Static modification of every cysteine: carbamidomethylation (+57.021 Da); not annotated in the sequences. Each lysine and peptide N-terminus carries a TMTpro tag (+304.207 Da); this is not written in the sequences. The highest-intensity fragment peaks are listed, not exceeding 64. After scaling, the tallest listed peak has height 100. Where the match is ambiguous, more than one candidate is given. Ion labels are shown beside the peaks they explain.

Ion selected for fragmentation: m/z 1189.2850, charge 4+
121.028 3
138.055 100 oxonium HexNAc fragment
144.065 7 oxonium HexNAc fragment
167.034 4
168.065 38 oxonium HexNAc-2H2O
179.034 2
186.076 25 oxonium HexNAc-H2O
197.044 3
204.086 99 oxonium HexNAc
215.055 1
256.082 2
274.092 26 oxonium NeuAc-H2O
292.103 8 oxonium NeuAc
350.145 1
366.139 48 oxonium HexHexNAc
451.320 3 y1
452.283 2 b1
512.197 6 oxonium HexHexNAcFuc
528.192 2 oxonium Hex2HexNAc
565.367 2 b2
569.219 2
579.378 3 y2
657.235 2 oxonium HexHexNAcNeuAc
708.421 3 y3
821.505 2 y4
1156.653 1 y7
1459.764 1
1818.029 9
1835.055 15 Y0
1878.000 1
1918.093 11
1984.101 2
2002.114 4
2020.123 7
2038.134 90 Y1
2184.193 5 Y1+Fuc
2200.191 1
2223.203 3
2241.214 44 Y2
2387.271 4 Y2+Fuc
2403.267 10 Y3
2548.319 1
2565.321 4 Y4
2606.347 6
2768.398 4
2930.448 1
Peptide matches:
1. FIN[Glycan:HexNAc6Hex6Fuc1NeuAc2]STFLEQK (confidence 90%)
Mass error: +4.3 ppm; Share of listed intensity explained: 89%; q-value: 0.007

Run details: The sample was obtained from Rattus norvegicus. The sample: material: hippocampus; time: aged (70 weeks old at start); tmt mix: ethanol gavage and water gavage rats; fraction: 6. The proteins were cleaved with trypsin. Analysis was carried out on Q Exactive HF.